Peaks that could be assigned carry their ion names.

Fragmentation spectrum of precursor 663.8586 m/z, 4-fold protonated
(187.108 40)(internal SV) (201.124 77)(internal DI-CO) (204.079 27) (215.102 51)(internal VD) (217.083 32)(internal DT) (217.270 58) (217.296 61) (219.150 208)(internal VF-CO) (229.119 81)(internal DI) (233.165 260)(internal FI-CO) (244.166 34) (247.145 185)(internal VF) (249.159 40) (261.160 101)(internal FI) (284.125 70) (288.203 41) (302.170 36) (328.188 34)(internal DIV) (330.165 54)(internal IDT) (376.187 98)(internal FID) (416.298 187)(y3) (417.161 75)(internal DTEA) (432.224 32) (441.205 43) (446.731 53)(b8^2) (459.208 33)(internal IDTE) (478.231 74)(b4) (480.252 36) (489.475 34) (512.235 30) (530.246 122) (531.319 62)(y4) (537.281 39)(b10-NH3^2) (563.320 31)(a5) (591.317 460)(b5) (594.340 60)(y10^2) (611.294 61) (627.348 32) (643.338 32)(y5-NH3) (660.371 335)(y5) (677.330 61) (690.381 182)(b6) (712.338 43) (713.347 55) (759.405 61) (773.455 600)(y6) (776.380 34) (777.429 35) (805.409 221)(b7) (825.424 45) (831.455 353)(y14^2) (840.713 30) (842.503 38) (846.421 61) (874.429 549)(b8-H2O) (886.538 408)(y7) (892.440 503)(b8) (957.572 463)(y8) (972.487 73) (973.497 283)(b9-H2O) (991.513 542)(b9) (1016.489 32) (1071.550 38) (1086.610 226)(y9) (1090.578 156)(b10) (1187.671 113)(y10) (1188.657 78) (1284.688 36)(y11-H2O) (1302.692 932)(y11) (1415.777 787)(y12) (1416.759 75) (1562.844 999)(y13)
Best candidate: KFSDIVDSVVFIDTEALIEDLRK
Est. probability: 0.99
Modifications: none
Calculated monoisotopic mass: 2651.4058 Da
Backbone bonds with an ion: 17 of 22
Protein match: Apolipoprotein Bb, tandem duplicate 1 isoform X1 (apobb.1, A0A8M2B7H0)
Measured neutral mass: 2651.405 Da

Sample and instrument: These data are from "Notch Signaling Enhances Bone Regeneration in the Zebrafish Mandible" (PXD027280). Taxon: Danio rerio. Protein digestion was performed with trypsin. MS used: Q Exactive HF. The peak lists were processed by MaxQuant, which moves fragments of known charge to their 1+ m/z.